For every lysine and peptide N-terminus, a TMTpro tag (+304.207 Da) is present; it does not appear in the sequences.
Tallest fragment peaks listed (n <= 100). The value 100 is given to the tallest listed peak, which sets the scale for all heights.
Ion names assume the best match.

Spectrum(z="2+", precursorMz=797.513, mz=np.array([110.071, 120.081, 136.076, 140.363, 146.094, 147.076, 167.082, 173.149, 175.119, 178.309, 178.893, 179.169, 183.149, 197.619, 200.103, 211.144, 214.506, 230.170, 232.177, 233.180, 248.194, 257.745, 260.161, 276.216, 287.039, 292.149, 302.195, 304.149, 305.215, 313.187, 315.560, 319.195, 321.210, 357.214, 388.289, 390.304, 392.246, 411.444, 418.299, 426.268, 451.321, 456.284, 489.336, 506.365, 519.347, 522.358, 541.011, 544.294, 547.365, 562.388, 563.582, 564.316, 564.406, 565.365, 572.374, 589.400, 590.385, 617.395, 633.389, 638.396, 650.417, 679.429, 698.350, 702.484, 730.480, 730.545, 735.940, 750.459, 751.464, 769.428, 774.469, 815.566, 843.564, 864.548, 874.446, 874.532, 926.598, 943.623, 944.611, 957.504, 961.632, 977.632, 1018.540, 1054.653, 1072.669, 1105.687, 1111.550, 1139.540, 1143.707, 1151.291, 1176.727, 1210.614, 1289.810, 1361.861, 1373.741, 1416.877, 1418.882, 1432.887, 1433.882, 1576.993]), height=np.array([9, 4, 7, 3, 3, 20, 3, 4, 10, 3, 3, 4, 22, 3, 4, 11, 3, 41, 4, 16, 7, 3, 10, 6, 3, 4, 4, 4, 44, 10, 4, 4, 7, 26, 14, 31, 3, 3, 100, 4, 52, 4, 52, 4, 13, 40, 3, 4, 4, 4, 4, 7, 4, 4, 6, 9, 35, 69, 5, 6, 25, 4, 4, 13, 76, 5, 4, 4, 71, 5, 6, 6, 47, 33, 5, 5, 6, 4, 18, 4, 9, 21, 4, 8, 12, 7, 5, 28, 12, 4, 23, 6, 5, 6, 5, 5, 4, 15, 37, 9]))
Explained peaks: 451.321 y1 +K; 522.358 y2 +A; 650.417 y3 +Q; 751.464 y4 +T; 864.548 y5 +I; 977.632 y6 +L; 1105.687 y7 +Q; 1176.727 y8 +A; 418.299 b1 +L; 489.336 b2 +A; 617.395 b3 +Q; 730.480 b4 +L; 843.564 b5 +I; 944.611 b6 +T; 1072.669 b7 +Q; 1143.707 b8 +A; 633.389 y3-NH3; 926.598 b6-H2O; 1054.653 b7-H2O; 390.304 a1; 589.400 a3; 702.484 a4; 815.566 a5; 200.103 internal-AQ; 313.187 internal-AQL; 426.268 internal-AQLI; 456.284 internal-QLIT; 305.215 whole tag
Ranking:
1. LAQLITQAK (secure, 99%)
Chemical formula: C60[13C]14H130N14[15N]4O19; Matched intensity: 59%; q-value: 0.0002; Taxon: Mus musculus; Measured neutral mass: 1593.011 Da

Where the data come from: Material from Mus musculus was analysed. Digestion of the proteins employed trypsin. What were the spectra measured on? Orbitrap Fusion Lumos.